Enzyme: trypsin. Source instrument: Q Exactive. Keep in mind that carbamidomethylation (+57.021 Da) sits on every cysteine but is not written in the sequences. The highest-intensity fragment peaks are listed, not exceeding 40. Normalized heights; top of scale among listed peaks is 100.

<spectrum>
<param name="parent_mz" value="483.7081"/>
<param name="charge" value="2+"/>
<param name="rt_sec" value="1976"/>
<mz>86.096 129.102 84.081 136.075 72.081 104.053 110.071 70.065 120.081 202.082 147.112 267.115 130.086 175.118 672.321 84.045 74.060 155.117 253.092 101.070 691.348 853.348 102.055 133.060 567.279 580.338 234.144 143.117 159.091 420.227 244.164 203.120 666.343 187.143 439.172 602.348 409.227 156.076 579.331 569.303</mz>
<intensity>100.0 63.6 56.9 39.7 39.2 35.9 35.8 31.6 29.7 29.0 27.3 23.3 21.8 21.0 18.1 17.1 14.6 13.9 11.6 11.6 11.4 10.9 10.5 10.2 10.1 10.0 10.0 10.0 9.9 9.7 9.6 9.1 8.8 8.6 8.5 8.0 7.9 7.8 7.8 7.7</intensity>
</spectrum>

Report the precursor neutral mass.
Using (m/z − 1.00728) × 2, the mass is 965.402 Da.

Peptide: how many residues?
It has 7 residues.

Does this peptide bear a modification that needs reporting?
No modifications to list.

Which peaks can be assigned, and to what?
129.10 (y1-18), 84.08 (Imm-K-17), 136.08 (Imm-Y), 104.05 (Imm-M), 110.07 (Imm-H), 147.11 (y1), 267.12 (a2), 130.09 (y1-17), 672.32 (y5), 234.14 (y2), 159.09 (Imm-W), 420.23 (y3), 439.17 (int. DHW)

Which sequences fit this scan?
#1 MYDHWSK, probability 0.98

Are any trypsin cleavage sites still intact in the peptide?
No.

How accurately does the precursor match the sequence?
Error in ppm: -5.1 (calculated m/z 483.7105).

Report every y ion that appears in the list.
y1, y2, y3 and y5.